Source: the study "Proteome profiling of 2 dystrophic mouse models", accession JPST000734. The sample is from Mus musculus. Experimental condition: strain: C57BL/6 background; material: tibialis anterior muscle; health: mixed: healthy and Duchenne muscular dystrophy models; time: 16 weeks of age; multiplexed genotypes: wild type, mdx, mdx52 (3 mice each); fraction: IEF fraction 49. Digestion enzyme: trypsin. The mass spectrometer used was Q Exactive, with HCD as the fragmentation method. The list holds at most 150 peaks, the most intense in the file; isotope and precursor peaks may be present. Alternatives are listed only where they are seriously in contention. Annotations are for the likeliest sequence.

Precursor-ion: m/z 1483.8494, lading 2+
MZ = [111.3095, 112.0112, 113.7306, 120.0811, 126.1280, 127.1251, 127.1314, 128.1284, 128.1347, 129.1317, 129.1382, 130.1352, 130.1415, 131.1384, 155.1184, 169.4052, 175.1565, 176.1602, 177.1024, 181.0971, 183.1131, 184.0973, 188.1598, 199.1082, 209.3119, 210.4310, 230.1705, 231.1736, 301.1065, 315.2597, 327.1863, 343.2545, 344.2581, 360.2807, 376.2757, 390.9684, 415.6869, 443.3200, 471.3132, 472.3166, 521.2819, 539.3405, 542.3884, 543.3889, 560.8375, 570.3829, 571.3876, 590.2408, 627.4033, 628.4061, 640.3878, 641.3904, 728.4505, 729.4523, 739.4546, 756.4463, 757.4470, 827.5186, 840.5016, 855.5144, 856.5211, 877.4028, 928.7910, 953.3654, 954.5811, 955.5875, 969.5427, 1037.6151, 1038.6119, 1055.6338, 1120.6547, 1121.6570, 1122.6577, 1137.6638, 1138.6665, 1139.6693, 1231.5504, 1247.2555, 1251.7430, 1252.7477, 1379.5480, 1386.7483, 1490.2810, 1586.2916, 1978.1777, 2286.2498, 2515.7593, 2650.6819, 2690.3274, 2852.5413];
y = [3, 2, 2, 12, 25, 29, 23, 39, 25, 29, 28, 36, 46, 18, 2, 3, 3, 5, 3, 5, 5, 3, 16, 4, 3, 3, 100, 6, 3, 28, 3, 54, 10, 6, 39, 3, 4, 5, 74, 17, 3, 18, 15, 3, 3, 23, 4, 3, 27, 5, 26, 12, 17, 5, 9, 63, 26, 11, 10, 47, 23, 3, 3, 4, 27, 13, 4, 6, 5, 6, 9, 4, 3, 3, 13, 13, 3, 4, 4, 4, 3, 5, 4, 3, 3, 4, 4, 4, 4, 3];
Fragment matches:
ion	m/z
y1+ +K(+229.16)	376.2757
y2+ +Y	539.3405
y3+ +T	640.3878
y4+ +V	739.4546
y5+ +T	840.5016
y6+ +E	969.5427
y10+	1386.7483
b1+ +(+229.16)-L	343.2545
b2+ +Q	471.3132
b3+ +V	570.3829
b4+ +G	627.4033
b5+ +E	756.4463
b6+ +V	855.5144
b7+ +V	954.5811
b8+ +T	1055.6338
b8-H2O+	1037.6151
b9-H2O+	1138.6665
b10-H2O+	1251.7430
a1+	315.2597
a2+	443.3200
a3+	542.3884
a5+	728.4505
a6+	827.5186
int(PT-H2O)	181.0971
int(PT)	199.1082
immonium F	120.0811
whole tag	230.1705
reporter ion	126.1280
reporter ion	127.1251
reporter ion	127.1314
reporter ion	128.1284
reporter ion	128.1347
reporter ion	129.1317
reporter ion	129.1382
reporter ion	130.1352
reporter ion	130.1415
reporter ion	131.1384
whole tag isotope	231.1736
b1+ isotope	344.2581
b2+ isotope	472.3166
a3+ isotope	543.3889
b3+ isotope	571.3876
b4+ isotope	628.4061
y3+ isotope	641.3904
a5+ isotope	729.4523
b5+ isotope	757.4470
b6+ isotope	856.5211
b7+ isotope	955.5875
b8-H2O+ isotope	1038.6119
b9-H2O+ isotope	1139.6693
b10-H2O+ isotope	1252.7477
Best match: (+229.16)-LQVGEVVTTIPTIGFNVETVTYK(+229.16) (0.99)
Modified residues: a TMT 6/10/11-plex tag on the N-terminus and a TMT 6/10/11-plex tag on K23
Error: +2.0 ppm
Intensity explained: 88%
Bond coverage: 15 of 22
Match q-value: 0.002
Source protein: ADP-ribosylation factor-like protein 1 (Arl1, P61211)
Taxon: Mus musculus
Measured neutral mass: 2965.684 Da
Stretches of unproven order: T9-I13, G14-V17